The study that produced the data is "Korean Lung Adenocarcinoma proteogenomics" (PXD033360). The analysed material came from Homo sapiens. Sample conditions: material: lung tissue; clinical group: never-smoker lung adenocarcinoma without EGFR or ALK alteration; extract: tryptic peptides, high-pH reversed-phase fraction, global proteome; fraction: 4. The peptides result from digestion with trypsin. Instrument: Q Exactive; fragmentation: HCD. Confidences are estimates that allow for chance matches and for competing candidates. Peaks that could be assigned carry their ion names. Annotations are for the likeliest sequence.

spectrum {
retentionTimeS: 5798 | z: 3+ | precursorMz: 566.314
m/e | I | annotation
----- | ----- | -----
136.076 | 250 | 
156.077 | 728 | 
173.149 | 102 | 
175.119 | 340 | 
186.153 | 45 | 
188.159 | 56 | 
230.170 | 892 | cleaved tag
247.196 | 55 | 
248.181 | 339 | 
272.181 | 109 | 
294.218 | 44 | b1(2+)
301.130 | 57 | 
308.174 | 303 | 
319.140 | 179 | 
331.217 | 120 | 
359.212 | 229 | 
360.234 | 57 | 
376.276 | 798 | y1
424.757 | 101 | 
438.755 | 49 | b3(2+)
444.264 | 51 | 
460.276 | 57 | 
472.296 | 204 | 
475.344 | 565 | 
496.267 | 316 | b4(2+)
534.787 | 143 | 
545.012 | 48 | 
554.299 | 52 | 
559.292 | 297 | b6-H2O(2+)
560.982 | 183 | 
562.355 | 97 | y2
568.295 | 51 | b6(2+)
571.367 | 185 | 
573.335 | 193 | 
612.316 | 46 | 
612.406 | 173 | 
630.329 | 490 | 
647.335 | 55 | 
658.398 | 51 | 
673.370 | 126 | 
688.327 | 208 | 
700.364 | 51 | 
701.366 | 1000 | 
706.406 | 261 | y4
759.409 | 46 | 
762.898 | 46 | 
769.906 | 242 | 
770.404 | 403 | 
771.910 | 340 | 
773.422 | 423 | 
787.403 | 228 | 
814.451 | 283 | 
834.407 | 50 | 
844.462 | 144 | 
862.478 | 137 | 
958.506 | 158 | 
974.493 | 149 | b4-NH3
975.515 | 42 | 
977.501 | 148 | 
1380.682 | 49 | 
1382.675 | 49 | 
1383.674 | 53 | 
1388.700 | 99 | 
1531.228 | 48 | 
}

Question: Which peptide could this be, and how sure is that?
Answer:
1) (tmt)-K(tmt)C(cam)EDGSWK(tmt) - secure, 98%
Probably mixed in: (tmt)-ELVSDANQHVK(tmt)/3 at m/z 566.66, with 472.30 [b2]; 475.34 [y2]; 571.37 [b3]; 612.41 [y3]; 658.40 [b4]; 773.42 [b5]; 844.46 [b6]; 958.51 [b7]